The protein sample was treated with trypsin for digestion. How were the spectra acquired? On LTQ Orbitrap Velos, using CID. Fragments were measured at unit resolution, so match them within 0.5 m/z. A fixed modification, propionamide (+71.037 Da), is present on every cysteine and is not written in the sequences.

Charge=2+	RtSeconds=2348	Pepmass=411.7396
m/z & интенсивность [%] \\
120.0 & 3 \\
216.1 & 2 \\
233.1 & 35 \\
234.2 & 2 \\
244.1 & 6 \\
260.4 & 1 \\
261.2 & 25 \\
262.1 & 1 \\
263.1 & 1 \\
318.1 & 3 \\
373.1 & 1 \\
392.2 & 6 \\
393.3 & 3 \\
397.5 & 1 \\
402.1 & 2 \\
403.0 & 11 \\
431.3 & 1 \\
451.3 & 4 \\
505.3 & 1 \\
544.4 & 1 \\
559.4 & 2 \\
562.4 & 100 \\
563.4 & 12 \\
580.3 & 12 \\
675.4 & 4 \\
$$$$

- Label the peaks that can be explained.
  234.2 [y2], 392.2 [y4], 562.4 [y6], 675.4 [y7], 261.2 [b2], 431.3 [b4], 216.1 [y2-H2O], 233.1 [a2], 403.0 [p-H2O 2+], 563.4 [y6 M+1]

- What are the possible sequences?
  FLGLGTSK, probability 0.99

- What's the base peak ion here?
  What appears at m/z 562.4 is y6, namely the last 6 residues (GLGTSK), charge 1+.

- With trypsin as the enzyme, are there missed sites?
  The peptide contains none.